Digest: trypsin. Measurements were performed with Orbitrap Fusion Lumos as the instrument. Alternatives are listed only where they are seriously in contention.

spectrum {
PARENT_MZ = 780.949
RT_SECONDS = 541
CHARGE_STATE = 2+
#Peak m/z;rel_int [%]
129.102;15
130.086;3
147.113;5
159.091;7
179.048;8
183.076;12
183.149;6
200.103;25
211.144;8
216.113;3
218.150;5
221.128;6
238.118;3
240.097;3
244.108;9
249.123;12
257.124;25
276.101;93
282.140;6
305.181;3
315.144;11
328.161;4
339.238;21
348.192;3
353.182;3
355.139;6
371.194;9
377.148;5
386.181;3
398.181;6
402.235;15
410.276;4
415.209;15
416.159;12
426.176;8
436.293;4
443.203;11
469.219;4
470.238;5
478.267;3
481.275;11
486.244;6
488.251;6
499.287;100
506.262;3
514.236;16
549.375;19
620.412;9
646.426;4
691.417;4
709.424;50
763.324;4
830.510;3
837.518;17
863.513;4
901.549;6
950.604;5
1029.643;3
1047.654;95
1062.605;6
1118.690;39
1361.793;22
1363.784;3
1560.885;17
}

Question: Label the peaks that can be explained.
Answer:
| m/z | ion |
|---|---|
| 147.113 | y1 |
| 218.150 | y2 |
| 305.181 | y3 |
| 402.235 | y4 |
| 499.287 | y5 |
| 709.424 | y7 |
| 837.518 | y8 |
| 950.604 | y9 |
| 1047.654 | y10 |
| 1118.690 | y11 |
| 1361.793 | y13 |
| 200.103 | b2 |
| 257.124 | b3 |
| 443.203 | b4 |
| 514.236 | b5 |
| 1062.605 | b10 |
| 129.102 | y1-H2O |
| 130.086 | y1-NH3 |
| 481.275 | y5-H2O |
| 691.417 | y7-H2O |
| 1029.643 | y10-H2O |
| 183.076 | b2-NH3 |
| 240.097 | b3-NH3 |
| 426.176 | b4-NH3 |
| 415.209 | a4 |
| 486.244 | a5 |
| 1560.885 | precursor |
| 183.149 | int(PL-CO) |
| 211.144 | int(PL) |
| 216.113 | int(GW-CO) |
| 244.108 | int(GW) |
| 315.144 | int(GWA) |
| 339.238 | int(PLK) |
| 353.182 | int(PPSA) |
| 410.276 | int(APLK) |
| 436.293 | int(PLKP) |
| 549.375 | int(PLKPL) |
| 646.426 | int(PLKPLP) |
| 159.091 | Imm-W |

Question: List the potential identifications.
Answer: AQGWAPLKPLPPSAK (0.99)

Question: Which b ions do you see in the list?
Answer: b2, b3, b4, b5 and b10.